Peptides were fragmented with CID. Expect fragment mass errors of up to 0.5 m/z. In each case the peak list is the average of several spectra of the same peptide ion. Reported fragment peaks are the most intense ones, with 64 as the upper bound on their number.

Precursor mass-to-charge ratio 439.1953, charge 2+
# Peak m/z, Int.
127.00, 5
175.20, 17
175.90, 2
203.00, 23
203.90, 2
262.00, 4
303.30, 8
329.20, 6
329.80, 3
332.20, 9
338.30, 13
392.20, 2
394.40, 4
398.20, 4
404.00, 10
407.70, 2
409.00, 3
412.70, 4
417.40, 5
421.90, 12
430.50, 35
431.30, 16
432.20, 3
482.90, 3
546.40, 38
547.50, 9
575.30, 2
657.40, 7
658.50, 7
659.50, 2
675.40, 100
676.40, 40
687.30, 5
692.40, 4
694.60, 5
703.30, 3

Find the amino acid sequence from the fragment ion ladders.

Precursor: m/z 439.1953; charge: 2+; neutral mass: 876.376 Da.

y-ion ladder, read starting at the C-terminus, from H2O plus a proton (19.018):
y2 303.30: +284.28 = a gap consistent with F + H, or H + M(+15.99), or K/Q + R
y3 431.30: +128.00 = K/Q
y4 546.40: +115.10 = D
y5 675.40: +129.00 = E
Going from the last y ion to the whole peptide (MH+): 201.98 = a gap consistent with A + M, or C + V, or D + S, or T + T

b series (read from the N-terminus; start 1.007, a proton):
b2 203.00: +201.99 = a gap consistent with A + M, or C + V, or D + S, or T + T
b3 332.20: +129.20 = E
b5 575.30: +243.10 = a gap consistent with D + K/Q, or E + N, or G + W, or R + S
b6 703.30: +128.00 = K/Q
What remains between the final b ion and the whole peptide (MH+, less water)? 156.07 = R

What the steps support is {201.99}ED(K/Q)(K/Q)R; they leave the rest open.

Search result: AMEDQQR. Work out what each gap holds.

AM accounts for the 201.99 gap (calc. 202.078).
Its calculated mass is 876.376 Da, and the precursor gives 876.376.

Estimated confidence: 99%
Fragment annotation: 175.20 -> y1 or a2, 203.00 -> b2, 303.30 -> y2, 332.20 -> b3, 338.30 -> y5²⁺, 404.00 -> y6²⁺, 430.50 -> prec-H2O²⁺, 431.30 -> y3, 432.20 -> y3 13C, 546.40 -> y4, 547.50 -> y4 13C, 575.30 -> b5, 657.40 -> y5-H2O, 675.40 -> y5, 676.40 -> y5 13C, 703.30 -> b6